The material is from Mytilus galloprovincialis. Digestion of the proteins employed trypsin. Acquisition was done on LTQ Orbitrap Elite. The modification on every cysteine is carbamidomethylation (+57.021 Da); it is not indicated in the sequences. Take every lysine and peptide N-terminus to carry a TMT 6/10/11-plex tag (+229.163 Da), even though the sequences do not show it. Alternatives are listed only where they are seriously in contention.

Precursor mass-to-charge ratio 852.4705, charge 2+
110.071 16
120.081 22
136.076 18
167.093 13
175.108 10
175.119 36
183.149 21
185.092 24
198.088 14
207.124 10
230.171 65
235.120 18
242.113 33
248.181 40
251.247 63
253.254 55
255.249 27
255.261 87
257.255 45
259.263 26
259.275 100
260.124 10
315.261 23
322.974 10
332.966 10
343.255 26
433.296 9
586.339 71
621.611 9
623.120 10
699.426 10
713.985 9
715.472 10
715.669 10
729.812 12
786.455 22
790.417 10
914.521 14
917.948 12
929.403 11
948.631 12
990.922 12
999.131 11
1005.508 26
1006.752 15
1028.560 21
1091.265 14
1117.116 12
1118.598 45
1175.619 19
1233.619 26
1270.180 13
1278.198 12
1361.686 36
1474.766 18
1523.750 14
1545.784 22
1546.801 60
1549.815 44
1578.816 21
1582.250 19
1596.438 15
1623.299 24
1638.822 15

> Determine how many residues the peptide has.
Number of residues: 13.

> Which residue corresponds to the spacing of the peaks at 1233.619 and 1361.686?
Observed 128.067, residue mass 128.059, matched to glutamine (Q).

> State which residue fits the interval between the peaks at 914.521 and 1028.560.
The spacing comes out at 114.039. That corresponds to asparagine (N), residue mass 114.043.

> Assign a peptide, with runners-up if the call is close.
{"LQDISQNFPSVAR": "confident, 99%"}

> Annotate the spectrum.
175.12,y1
790.42,y7
1005.51,y9
1118.60,y10
1233.62,y11
1361.69,y12
343.26,b1
586.34,b3
699.43,b4
786.46,b5
914.52,b6
1028.56,b7
1175.62,b8
315.26,a1
120.08,Imm-F
230.17,whole tag

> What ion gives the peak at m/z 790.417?
The annotation at m/z 790.417 is y7, which stands for the last 7 residues (NFPSVAR), charge 1+.